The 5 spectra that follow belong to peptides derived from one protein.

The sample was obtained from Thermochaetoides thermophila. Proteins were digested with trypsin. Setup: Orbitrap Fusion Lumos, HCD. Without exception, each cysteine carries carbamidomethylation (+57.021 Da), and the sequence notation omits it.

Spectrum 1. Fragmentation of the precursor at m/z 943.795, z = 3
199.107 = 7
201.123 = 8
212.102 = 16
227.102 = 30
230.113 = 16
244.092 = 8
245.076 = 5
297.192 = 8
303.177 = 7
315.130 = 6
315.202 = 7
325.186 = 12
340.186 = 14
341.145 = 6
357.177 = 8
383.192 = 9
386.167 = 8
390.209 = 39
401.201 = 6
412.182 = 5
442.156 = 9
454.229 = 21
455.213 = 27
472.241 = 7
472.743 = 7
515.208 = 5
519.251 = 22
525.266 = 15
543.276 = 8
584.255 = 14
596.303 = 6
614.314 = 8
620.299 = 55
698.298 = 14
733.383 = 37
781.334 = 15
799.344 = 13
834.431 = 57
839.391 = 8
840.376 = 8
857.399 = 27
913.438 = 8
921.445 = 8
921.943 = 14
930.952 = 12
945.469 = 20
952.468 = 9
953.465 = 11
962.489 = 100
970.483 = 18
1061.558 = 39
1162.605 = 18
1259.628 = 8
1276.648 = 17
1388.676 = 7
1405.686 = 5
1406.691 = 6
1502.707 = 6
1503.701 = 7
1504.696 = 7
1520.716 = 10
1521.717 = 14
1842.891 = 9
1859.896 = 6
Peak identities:
mz,ion
303.177,y2
390.209,y3
519.251,y4
620.299,y5
733.383,y6
834.431,y7
962.489,y8
1061.558,y9
1162.605,y10
1276.648,y11
1405.686,y12
1520.716,y13
1859.896,y16
230.113,b3
472.241,b5
543.276,b6
614.314,b7
857.399,b9
970.483,b10
945.469,y8-NH3
472.743,y8-H2O²⁺
1259.628,y11-NH3
1502.707,y13-H2O
1503.701,y13-NH3
921.445,y16-H2O²⁺
921.943,y16-NH3²⁺
212.102,b3-H2O
325.186,b4-H2O
454.229,b5-H2O
525.266,b6-H2O
596.303,b7-H2O
839.391,b9-H2O
840.376,b9-NH3
952.468,b10-H2O
199.107,int(PE-CO)
201.123,int(SI)
227.102,int(PE)
244.092,int(NE)
245.076,int(DE)
315.130,int(ANE)
340.186,int(ELP)
357.177,int(NEL)
386.167,int(EAAN)
401.201,int(ASIE)
455.213,int(PEID)
584.255,int(PEIDE)
698.298,int(PEIDEN)
953.465,b10-H2O+i
1406.691,y12+i
1504.696,y13-NH3+i
1521.717,y13+i
Suggested sequence: AASIEAANELPEIDENTVQTLTESQR (99%)

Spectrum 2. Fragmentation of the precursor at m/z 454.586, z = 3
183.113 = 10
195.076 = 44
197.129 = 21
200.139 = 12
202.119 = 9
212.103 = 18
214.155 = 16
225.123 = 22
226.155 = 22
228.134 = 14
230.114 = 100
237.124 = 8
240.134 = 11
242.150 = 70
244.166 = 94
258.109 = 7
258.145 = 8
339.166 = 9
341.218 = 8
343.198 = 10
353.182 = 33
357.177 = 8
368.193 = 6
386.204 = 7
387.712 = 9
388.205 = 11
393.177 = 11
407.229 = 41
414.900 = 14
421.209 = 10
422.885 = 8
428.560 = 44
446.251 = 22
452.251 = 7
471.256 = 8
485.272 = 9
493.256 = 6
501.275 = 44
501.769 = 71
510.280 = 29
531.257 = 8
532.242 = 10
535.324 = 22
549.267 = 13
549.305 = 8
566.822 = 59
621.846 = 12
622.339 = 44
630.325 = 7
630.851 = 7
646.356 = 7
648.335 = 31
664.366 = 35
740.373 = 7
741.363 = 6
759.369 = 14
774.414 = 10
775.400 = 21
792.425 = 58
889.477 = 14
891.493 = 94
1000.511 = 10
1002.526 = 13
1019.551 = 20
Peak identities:
mz,ion
244.166,y2
407.229,y3
535.324,y4
664.366,y5
792.425,y6
891.493,y7
446.251,y7²⁺
1019.551,y8
510.280,y8²⁺
566.822,y9²⁺
630.851,y10²⁺
230.114,b2
343.198,b3
471.256,b4
226.155,y2-H2O
646.356,y5-H2O
774.414,y6-H2O
775.400,y6-NH3
387.712,y6-H2O²⁺
388.205,y6-NH3²⁺
1002.526,y8-NH3
501.275,y8-H2O²⁺
501.769,y8-NH3²⁺
621.846,y10-H2O²⁺
622.339,y10-NH3²⁺
212.103,b2-H2O
202.119,a2
200.139,int(QV-CO)
214.155,int(QI-CO)
228.134,int(QV)
240.134,int(EK-H2O)
242.150,int(QI)
258.109,int(QE)
258.145,int(EK)
339.166,int(VQE-H2O)
341.218,int(IQV)
357.177,int(VQE)
368.193,int(QEK-H2O)
386.204,int(QEK)
421.209,int(EKY)
485.272,int(VQEK)
549.267,int(QEKY)
Suggested sequence: TQIQVQEKYPK (99%)

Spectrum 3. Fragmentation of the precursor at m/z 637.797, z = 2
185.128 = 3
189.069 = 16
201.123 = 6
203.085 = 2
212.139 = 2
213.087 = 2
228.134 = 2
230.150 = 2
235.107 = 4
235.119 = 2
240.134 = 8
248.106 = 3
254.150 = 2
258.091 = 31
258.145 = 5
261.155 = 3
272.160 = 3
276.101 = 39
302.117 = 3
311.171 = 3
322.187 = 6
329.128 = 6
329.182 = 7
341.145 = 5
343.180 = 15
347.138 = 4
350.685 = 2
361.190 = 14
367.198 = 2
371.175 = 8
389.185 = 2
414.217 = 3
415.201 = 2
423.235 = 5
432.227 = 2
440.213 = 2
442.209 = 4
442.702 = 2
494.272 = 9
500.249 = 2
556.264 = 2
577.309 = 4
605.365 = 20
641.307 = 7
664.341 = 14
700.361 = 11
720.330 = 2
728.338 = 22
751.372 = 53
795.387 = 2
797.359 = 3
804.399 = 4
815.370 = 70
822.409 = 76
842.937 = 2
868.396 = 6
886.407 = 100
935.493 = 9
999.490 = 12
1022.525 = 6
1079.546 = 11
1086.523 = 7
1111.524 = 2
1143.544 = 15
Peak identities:
mz,ion
322.187,y2
423.235,y3
494.272,y4
641.307,y5
728.338,y6
815.370,y7
886.407,y8
999.490,y9
500.249,y9²⁺
1086.523,y10
1143.544,y11
189.069,b2
276.101,b3
389.185,b4
577.309,y5-CH4SO
664.341,y6-CH4SO
751.372,y7-CH4SO
797.359,y7-H2O
822.409,y8-CH4SO
868.396,y8-H2O
935.493,y9-CH4SO
1022.525,y10-CH4SO
1079.546,y11-CH4SO
258.091,b3-H2O
371.175,b4-H2O
442.209,b5-H2O
248.106,a3
361.190,a4
185.128,int(IA)
201.123,int(SI)
240.134,int(GSI-H2O)
254.150,int(SIA-H2O)
258.145,int(GSI)
272.160,int(SIA)
329.182,int(GSIA)
Suggested sequence: MGSIASSM[Oxidation]ATFR (99%)

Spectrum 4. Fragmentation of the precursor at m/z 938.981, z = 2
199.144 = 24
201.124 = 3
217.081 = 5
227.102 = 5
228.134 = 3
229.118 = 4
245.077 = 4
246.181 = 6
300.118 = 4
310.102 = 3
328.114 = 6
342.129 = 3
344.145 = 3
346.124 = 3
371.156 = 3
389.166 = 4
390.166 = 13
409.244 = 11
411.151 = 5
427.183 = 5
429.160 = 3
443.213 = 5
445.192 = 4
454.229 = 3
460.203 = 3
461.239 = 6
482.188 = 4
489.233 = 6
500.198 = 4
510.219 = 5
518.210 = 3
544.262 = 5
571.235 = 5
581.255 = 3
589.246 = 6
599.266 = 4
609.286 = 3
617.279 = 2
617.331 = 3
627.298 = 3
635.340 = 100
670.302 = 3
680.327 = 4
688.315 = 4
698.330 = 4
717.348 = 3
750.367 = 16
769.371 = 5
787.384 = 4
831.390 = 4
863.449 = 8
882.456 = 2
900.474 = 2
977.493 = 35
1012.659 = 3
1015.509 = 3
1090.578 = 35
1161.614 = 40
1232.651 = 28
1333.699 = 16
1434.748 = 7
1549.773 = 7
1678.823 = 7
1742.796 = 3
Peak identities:
mz,ion
246.181,y2
409.244,y3
635.340,y5
750.367,y6
863.449,y7
977.493,y8
1090.578,y9
1161.614,y10
1232.651,y11
1333.699,y12
1434.748,y13
1549.773,y14
1678.823,y15
199.144,b2
443.213,b4
544.262,b5
787.384,b8
900.474,b9
617.331,y5-H2O
627.298,b6-H2O
698.330,b7-H2O
769.371,b8-H2O
882.456,b9-H2O
201.124,int(VE-CO)
217.081,int(DT)
227.102,int(PE)
228.134,int(IN)
229.118,int(VE)
245.077,int(ED)
328.114,int(EDT-H2O)
342.129,int(DPE)
344.145,int(VED)
346.124,int(EDT)
389.166,int(DTTA)
390.166,int(PEY)
445.192,int(VEDT)
489.233,int(PEYV)
Suggested sequence: VVEDTTAAINLDPEYVK (99%)

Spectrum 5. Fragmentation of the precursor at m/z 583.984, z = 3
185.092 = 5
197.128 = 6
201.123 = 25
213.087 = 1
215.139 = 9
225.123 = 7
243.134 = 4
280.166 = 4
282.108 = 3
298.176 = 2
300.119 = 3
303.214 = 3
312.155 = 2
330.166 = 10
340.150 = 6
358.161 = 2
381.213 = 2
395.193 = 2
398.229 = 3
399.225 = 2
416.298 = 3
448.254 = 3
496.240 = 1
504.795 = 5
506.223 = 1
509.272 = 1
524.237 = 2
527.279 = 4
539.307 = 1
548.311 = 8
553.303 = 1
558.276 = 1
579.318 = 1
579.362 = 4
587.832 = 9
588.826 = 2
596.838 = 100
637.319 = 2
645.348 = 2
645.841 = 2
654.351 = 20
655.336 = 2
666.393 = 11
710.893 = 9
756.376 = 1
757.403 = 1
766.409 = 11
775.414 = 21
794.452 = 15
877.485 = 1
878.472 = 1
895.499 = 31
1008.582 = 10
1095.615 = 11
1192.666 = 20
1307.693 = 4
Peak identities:
mz,ion
303.214,y2
416.298,y3
579.362,y4
666.393,y5
794.452,y6
895.499,y7
448.254,y7²⁺
1008.582,y8
504.795,y8²⁺
1095.615,y9
548.311,y9²⁺
1192.666,y10
596.838,y10²⁺
1307.693,y11
654.351,y11²⁺
710.893,y12²⁺
775.414,y13²⁺
201.123,b2
330.166,b3
558.276,b5
877.485,y7-H2O
878.472,y7-NH3
539.307,y9-H2O²⁺
587.832,y10-H2O²⁺
645.348,y11-H2O²⁺
645.841,y11-NH3²⁺
766.409,y13-H2O²⁺
312.155,b3-H2O
637.319,b6-H2O
185.092,int(PS)
197.128,int(LT-H2O)
213.087,int(DP)
215.139,int(LT)
225.123,int(IE-H2O)
243.134,int(IE)
280.166,int(PSL-H2O)
282.108,int(DPS-H2O)
298.176,int(PSL)
300.119,int(DPS)
340.150,int(ELD-H2O)
358.161,int(ELD)
399.225,int(PSLT)
527.279,int(PSLTQ)
Suggested sequence: SIELDPSLTQSYIKR (99%)

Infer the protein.
Mitochondrial import receptor subunit-like protein (CTHT_0062880, G0SE88, Chaetomium thermophilum).

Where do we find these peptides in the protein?
AASIEAANELPEIDENTVQTLTESQR (102-127), VVEDTTAAINLDPEYVK (183-199), SIELDPSLTQSYIKR (361-375), MGSIASSMATFR (450-461), TQIQVQEKYPK (594-604).

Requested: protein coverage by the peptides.
Residue count: 81 covered of 617 total (13%).